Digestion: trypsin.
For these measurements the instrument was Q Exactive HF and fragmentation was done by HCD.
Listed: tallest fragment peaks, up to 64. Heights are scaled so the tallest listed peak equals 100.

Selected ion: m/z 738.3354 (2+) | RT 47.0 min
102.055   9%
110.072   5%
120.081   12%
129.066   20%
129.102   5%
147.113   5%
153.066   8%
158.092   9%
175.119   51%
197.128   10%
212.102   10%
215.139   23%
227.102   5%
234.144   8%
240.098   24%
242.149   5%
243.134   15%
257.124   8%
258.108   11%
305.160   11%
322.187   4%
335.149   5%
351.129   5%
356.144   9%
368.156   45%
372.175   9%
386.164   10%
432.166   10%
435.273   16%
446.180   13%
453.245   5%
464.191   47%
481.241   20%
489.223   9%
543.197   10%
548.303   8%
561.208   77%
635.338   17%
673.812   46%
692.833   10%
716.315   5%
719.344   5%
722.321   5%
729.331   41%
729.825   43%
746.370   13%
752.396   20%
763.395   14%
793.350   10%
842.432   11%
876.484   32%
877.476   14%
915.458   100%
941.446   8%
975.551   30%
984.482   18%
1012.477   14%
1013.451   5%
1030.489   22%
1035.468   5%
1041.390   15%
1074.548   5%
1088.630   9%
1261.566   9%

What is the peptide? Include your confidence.
EC(cam)RN(deam)YSTELFR, very strong

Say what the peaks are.
* 102.055 = a1
* 120.081 = imm(F)
* 158.092 = y1-NH3
* 175.119 = y1
* 215.139 = int EL-CO
* 243.134 = int EL
* 305.160 = y2-NH3
* 322.187 = y2
* 432.166 = int C(cam)RN(deam)
* 435.273 = y3
* 446.180 = b3
* 543.197 = b4-H2O
* 561.208 = b4
* 673.812 = y10 2+
* 729.331 = precursor-H2O 2+
* 729.825 = precursor-NH3 2+
* 752.396 = y6
* 915.458 = y7
* 1012.477 = y8-H2O
* 1013.451 = y8-NH3
* 1030.489 = y8
* 1041.390 = b8

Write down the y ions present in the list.
y1, y2, y3, y6, y7, y8 and y10.

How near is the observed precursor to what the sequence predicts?
That is an error of +3.5 ppm, since the calculated m/z is 738.3328.

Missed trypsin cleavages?
1, C-terminal to R3.

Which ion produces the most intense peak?
The peak at m/z 915.458 belongs to y7, i.e. the last 7 residues (YSTELFR), charge 1+.